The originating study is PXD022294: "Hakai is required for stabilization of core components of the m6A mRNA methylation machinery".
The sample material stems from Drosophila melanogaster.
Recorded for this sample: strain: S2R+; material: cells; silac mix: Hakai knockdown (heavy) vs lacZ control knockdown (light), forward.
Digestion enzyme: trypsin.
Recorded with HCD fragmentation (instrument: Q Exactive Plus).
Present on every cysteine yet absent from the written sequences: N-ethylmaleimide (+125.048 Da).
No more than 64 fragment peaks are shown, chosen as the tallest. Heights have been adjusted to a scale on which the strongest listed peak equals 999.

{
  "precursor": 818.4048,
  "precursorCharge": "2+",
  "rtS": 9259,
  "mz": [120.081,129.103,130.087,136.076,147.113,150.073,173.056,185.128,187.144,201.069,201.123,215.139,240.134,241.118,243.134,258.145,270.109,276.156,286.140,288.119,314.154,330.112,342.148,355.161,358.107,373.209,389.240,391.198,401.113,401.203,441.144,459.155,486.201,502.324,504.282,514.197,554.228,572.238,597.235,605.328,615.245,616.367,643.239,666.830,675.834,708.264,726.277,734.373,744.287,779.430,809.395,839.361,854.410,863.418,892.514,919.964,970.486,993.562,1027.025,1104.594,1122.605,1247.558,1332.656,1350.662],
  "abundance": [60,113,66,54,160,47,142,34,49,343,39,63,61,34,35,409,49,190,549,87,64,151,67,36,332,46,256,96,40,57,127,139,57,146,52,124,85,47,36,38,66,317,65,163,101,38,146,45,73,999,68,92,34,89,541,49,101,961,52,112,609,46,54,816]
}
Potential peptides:
1) DGLCETIYNLLEK - very high, 99%
Modified residues: only the fixed ones
Formula: C72H114N16O25S
Calculated mass: 1634.7862 Da
Precursor mass error: +5.4 ppm
Matched intensity: 85%
Species: Drosophila melanogaster
Residues whose order the peaks leave open: D1-G2
Annotated peaks: 779.430 = y6; 993.562 = y8; 1350.662 = y10; 1122.605 = y9; 286.140 = b3; 892.514 = y7; 258.145 = a3; 358.107 = internal-CE; 616.367 = y5; 389.240 = y3; 276.156 = y2; 666.830 = y10-H2O++; 147.113 = y1; 330.112 = internal-CE-CO; 502.324 = y4; 726.277 = b6-H2O; 173.056 = b2; 459.155 = internal-CET; 441.144 = internal-CET-H2O; 514.197 = b4; 129.103 = y1-H2O; 1104.594 = y9-H2O; 675.834 = y10++; 391.198 = internal-IYN; 839.361 = b7-H2O; 744.287 = b6; 809.395 = p-H2O++; 342.148 = internal-LC; 615.245 = a5; 130.087 = y1-NH3; 643.239 = b5; 314.154 = internal-LC-CO; 215.139 = internal-TI; 486.201 = a4; 136.076 = Imm-Y; 1332.656 = y10-H2O; 504.282 = internal-IYNL; 187.144 = internal-TI-CO; 572.238 = internal-LCET; 1247.558 = b10; 243.134 = internal-LE